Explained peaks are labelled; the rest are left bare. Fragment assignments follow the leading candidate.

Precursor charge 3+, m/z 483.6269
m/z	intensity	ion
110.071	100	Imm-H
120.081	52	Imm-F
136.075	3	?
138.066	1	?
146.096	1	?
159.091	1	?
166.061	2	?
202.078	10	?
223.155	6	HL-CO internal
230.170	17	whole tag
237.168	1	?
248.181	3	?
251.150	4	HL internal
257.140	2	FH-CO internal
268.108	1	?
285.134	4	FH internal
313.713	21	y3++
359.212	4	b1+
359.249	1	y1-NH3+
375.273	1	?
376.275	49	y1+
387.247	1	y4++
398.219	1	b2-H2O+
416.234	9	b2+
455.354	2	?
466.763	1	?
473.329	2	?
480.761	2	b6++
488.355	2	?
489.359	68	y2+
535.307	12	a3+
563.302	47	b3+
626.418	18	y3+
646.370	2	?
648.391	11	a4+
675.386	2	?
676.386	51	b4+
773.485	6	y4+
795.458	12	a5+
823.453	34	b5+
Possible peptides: {"(+229.16)-EGFLFHLK(+229.16)": "very strong, 99%"}
Mods: a TMT 6/10/11-plex tag on the N-terminus and a TMT 6/10/11-plex tag on K8; Elemental formula: C65[13C]8H111N13[15N]2O15; Theoretical neutral mass: 1447.8593 Da; Error: -0.3 ppm; Matched intensity: 93%; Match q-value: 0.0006; Observed mass: 1447.859 Da

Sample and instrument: The sample was taken from Chryseobacterium sp. P567. Conditions of this sample: strain: WX1; material: cells; time: 24 h; medium: doxycycline degradation medium. Protein digestion was performed with trypsin. Instrument: Orbitrap Exploris 480; fragmentation: HCD.